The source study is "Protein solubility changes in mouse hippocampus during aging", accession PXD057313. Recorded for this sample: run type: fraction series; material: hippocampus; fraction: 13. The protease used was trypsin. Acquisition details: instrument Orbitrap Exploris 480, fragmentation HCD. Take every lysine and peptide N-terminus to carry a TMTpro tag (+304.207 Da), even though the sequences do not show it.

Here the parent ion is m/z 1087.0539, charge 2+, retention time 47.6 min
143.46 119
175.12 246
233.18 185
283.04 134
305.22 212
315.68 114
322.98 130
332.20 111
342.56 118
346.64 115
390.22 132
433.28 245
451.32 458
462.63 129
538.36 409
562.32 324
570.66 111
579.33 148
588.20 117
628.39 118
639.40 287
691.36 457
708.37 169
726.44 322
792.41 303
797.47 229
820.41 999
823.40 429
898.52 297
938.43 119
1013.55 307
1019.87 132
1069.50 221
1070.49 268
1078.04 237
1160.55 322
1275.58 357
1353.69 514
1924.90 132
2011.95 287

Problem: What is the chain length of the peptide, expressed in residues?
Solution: 14 amino acid residues.

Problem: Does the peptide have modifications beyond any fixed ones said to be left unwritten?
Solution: None.

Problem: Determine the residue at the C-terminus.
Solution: K (lysine).

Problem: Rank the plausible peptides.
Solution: QEEEPQDDTASTSK (confidence 99%)

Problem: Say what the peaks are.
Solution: cleaved tag 305.22, b1 433.28, y1 451.32, y2 538.36, b2 562.32, y3 639.40, b3 691.36, y4 726.44, a4 792.41, y5 797.47, b4 820.41, y6 898.52, y7 1013.55, parent-H2O++ 1078.04, b7 1160.55, b8 1275.58, y10 1353.69